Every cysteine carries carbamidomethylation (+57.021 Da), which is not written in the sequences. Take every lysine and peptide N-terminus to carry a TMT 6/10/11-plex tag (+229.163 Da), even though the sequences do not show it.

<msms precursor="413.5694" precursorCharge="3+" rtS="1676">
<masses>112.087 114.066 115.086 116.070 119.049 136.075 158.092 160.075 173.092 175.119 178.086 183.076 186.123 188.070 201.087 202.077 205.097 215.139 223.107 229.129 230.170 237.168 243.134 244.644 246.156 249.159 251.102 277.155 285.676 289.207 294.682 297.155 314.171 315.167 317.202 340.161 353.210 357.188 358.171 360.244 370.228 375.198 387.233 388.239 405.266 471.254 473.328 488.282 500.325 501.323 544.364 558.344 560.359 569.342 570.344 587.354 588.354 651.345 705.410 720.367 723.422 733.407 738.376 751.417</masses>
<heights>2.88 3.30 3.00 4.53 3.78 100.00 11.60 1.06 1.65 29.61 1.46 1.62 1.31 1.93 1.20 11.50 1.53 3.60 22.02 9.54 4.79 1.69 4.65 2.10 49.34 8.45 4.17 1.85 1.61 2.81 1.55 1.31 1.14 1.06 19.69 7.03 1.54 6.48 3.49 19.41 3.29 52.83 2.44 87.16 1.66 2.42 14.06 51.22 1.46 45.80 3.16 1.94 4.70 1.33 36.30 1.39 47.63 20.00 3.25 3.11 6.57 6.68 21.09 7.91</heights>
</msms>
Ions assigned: 175.119 is y1 | 246.156 is y2 | 375.198 is y3 | 488.282 is y4 | 244.644 is y4++ | 651.345 is y5 | 738.376 is y6 | 317.202 is b1 | 388.239 is b2 | 501.323 is b3 | 588.354 is b4 | 751.417 is b5 | 158.092 is y1-NH3 | 229.129 is y2-NH3 | 357.188 is y3-H2O | 358.171 is y3-NH3 | 471.254 is y4-NH3 | 720.367 is y6-H2O | 370.228 is b2-H2O | 570.344 is b4-H2O | 733.407 is b5-H2O | 289.207 is a1 | 360.244 is a2 | 473.328 is a3 | 560.359 is a4 | 723.422 is a5 | 173.092 is internal-EA-CO | 183.076 is internal-EA-H2O | 201.087 is internal-EA | 215.139 is internal-IE-CO | 223.107 is internal-SY-CO | 243.134 is internal-IE | 249.159 is internal-YI-CO | 251.102 is internal-SY | 277.155 is internal-YI | 314.171 is internal-IEA | 112.087 is Imm-R-NH3 | 136.075 is Imm-Y | 230.170 is whole tag
Rank 1: SAISYIEAR
Match probability: 99%
Could also be: -
Modifications: only the fixed ones
Mass error: -0.5 ppm
Stretches of unproven order: none

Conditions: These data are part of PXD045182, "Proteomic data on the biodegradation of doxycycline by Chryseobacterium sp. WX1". The sample is from Chryseobacterium sp. P567. Sample details: strain: WX1; material: cells; time: 24 h; medium: doxycycline degradation medium. Digestion enzyme: trypsin. The mass spectrometer used was Orbitrap Exploris 480, with HCD as the fragmentation method.